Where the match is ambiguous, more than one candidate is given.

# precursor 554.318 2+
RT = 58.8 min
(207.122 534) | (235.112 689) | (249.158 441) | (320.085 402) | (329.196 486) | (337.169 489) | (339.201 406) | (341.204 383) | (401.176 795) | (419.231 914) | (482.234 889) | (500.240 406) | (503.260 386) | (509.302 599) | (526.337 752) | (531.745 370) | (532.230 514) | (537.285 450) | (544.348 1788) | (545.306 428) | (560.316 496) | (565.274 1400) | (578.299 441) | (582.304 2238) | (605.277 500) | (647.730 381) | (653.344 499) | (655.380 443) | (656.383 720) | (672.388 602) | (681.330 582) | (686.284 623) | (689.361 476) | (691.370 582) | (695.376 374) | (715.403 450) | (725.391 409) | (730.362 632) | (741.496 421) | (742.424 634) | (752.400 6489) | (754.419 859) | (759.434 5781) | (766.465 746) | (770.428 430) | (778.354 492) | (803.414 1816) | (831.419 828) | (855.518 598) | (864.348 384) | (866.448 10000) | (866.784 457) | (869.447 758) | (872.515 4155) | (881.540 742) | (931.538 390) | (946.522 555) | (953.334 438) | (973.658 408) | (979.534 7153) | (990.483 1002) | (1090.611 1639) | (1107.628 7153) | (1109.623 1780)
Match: KLNGLYPFR (prob. 99%)
Modified residues: none | Molecular formula: C53H82N14O12 | Cleavages seen: 5 of 8 | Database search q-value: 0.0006 | From protein: Plasminogen activator inhibitor 2 (SERPINB2, P05120) | Taxon: Homo sapiens
Assigned peaks:
866.448 → y7
979.534 → y8
1107.628 → p
752.400 → y6
582.304 → y4
565.274 → y4-NH3
526.337 → b5
509.302 → b5-NH3
545.306 → p-H2O^2
339.201 → b3-NH3
695.376 → y5

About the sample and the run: The biological source of the sample is Homo sapiens. Conditions of this sample: material: esophageal biopsy. The protein sample was treated with trypsin for digestion. Data were collected on timsTOF Pro 2.